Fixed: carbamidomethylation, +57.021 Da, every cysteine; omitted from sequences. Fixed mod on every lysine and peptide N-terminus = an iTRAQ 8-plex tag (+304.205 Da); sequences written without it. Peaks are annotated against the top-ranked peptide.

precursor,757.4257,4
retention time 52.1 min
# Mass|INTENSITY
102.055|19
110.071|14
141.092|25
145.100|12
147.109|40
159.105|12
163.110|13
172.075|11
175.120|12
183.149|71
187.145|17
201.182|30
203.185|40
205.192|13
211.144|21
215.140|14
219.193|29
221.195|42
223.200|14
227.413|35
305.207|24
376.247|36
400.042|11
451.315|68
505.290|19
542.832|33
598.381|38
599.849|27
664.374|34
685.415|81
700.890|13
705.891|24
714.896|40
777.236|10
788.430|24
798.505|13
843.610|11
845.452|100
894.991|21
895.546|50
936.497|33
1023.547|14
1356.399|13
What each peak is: {"y1": 451.32, "y2": 598.38, "y3": 685.42, "y4": 798.51, "y5": 895.55, "b1": 376.25, "b2": 505.29, "b4++": 542.83, "b5++": 599.85, "b6++": 664.37, "b7++": 714.90, "b8++": 788.43, "b9++": 845.45, "b10++": 894.99, "b7-H2O++": 705.89, "b11-H2O++": 936.50, "PL-CO internal": 183.15, "PL internal": 211.14, "Imm-E": 102.06}
Sequence: AEFKNETFNVTLEPLSFK
Match probability: 99%
Modifications: only the fixed ones; Chemical formula: C119[13C]21H220N31[15N]3O39; Calculated monoisotopic mass: 3025.6893 Da; Explained intensity: 61%; Cleavages seen: 14 of 17; Precursor neutral mass: 3025.674 Da

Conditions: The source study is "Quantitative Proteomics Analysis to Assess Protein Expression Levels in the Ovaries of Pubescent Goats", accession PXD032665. The specimen is from Capra hircus. Experimental condition: strain: Anhui white goat; material: ovary; itraq mix: prepubertal and pubertal ovaries. Protein cleavage by trypsin. Which instrument? Q Exactive HF.